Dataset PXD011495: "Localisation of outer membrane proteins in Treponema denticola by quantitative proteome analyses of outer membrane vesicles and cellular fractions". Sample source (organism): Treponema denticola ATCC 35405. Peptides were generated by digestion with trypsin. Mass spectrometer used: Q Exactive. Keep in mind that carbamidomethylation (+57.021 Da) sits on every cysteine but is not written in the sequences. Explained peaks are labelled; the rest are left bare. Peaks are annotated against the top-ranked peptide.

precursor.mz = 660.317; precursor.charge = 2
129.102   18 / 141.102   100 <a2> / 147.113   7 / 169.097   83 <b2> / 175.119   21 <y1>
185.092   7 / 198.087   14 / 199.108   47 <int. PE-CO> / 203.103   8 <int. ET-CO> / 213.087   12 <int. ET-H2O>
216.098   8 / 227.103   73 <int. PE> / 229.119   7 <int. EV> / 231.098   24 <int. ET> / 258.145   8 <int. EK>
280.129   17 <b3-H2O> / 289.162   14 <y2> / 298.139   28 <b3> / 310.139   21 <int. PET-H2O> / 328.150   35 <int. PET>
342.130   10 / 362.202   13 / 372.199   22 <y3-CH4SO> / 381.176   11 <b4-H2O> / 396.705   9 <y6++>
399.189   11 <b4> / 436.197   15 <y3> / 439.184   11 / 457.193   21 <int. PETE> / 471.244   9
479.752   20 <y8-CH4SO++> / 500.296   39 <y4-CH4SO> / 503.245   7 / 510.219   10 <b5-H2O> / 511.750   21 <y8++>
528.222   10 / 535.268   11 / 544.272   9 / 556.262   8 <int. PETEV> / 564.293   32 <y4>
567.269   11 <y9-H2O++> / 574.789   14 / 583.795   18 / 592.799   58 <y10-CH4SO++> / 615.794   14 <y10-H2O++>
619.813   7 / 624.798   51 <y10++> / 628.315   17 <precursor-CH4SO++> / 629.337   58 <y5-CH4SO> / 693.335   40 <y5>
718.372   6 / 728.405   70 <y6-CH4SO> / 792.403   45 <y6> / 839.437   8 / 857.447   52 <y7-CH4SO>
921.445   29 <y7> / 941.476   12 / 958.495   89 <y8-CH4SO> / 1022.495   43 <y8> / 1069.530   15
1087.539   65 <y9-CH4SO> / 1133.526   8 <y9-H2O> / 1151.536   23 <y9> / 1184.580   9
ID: APETEVEKM(ox)NR, very high
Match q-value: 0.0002
Neutral mass: 1318.619 Da
Order not fixed by the main ion series: none